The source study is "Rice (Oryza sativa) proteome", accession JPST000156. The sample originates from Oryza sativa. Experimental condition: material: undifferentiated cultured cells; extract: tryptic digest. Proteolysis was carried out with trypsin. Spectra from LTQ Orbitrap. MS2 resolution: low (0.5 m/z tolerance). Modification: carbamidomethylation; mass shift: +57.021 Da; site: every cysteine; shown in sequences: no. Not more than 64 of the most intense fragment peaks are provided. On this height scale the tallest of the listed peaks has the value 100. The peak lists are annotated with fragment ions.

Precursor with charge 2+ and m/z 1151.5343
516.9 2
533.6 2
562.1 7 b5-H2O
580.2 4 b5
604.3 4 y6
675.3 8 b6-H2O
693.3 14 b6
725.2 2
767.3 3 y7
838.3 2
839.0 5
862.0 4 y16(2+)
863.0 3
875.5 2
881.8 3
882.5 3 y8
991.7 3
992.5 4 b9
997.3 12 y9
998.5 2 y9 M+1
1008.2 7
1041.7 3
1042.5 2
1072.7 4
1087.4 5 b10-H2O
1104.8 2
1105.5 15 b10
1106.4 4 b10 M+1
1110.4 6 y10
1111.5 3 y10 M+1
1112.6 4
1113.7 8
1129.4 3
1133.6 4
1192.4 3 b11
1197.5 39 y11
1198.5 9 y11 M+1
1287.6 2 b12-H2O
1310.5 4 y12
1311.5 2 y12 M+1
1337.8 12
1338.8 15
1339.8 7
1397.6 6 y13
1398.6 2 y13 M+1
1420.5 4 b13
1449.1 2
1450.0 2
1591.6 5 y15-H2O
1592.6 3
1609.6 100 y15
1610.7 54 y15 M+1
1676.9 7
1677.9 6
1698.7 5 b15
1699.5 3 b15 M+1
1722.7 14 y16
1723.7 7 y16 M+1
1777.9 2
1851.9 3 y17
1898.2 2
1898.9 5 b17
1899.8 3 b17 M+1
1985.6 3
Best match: SAEYELPDSLSLDDYAESLGK
Probability: 99%
Competing matches: none
Matched intensity: 75% | Neutral mass: 2301.054 Da | Order not fixed by the main ion series: S1-Y4, P7-D8, A16-E17, S18-K21